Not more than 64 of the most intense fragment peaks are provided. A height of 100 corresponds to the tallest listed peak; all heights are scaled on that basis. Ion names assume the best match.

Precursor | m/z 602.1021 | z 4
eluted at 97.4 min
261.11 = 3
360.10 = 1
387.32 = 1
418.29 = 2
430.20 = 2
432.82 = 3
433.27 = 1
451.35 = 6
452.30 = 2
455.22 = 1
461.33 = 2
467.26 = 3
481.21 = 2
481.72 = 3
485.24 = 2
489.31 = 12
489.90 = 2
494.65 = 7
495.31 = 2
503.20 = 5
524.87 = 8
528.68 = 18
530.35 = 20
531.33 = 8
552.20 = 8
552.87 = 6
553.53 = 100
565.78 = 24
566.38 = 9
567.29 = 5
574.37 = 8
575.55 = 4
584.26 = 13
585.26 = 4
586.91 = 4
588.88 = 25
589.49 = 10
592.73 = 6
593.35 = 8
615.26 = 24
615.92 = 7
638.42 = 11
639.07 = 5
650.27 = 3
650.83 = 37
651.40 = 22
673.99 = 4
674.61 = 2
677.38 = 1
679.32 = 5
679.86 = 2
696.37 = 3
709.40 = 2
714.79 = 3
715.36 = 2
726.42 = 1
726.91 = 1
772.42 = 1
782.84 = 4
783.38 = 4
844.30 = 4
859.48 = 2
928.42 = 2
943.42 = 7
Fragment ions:
mz,ion
489.31,y8++
524.87,y9++
530.35,b6++
553.53,y10++
565.78,b7++
588.88,y11++
615.26,b8++
638.42,y12++
650.83,b9++
673.99,y13++
696.37,b3
Likeliest peptide: [TMTpro]-DLYYEAAVAGAIPLIRPLR (confident, 99%)
Modifications: a TMTpro tag on the N-terminus | Molecular formula: C106[13C]7H182N26[15N]2O29 | Explained intensity: 52% | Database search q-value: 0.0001 | Protein: Homoserine dehydrogenase (KY5_5472, A0A291QFA9) | Residues: 126-144 | Order not fixed by the main ion series: D1-Y3, Y4-A6, I12-R19

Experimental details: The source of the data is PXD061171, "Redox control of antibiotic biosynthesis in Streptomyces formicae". The sample was obtained from Streptomyces formicae. Conditions of this sample: material: whole-cell biomass; medium: SFM agar; time: 5 days growth. The sample was digested using trypsin. Spectra were acquired by CID fragmentation; the instrument was Orbitrap Eclipse. Fragment masses are of low resolution, good to about 0.5 m/z.